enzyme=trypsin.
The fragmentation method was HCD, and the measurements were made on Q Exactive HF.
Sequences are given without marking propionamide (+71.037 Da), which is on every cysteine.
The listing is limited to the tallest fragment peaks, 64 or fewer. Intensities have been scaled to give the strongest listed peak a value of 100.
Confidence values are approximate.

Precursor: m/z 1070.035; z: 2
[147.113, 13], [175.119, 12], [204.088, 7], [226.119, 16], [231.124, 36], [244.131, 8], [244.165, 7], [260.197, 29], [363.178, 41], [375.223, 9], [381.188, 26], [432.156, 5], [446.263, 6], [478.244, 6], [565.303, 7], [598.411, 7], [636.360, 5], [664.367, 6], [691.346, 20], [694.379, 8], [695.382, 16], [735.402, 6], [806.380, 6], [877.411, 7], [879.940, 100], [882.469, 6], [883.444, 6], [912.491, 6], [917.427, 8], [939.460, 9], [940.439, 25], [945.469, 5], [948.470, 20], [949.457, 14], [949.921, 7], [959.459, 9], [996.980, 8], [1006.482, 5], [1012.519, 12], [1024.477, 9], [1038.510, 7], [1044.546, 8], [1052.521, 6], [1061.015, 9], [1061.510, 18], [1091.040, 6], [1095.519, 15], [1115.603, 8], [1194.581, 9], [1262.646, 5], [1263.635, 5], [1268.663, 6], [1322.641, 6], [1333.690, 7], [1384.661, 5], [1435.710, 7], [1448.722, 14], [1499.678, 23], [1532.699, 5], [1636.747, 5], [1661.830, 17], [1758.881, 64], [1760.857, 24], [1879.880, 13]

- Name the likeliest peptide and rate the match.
  DKHPPELQVAFADCAADIK - firm

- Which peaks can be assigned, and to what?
  147.113 (y1), 260.197 (y2), 375.223 (y3), 446.263 (y4), 691.346 (y6), 806.380 (y7), 877.411 (y8), 1024.477 (y9), 1095.519 (y10), 1194.581 (y11), 1322.641 (y12), 1435.710 (y13), 1661.830 (y15), 1758.881 (y16), 879.940 (y16^2), 948.470 (y17^2), 1012.519 (y18^2), 244.131 (b2), 381.188 (b3), 478.244 (b4), 945.469 (b8), 1044.546 (b9), 1115.603 (b10), 1262.646 (b11), 1333.690 (b12), 1448.722 (b13), 1879.880 (b17), 940.439 (b17^2), 996.980 (b18^2), 1006.482 (y9-H2O), 939.460 (y17-H2O^2), 226.119 (b2-H2O), 363.178 (b3-H2O), 1061.015 (precursor-H2O^2), 1061.510 (precursor-NH3^2), 432.156 (internal ADCA), 565.303 (internal PPELQ), 664.367 (internal PPELQV)

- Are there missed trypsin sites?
  1, on the C-terminal side of K2.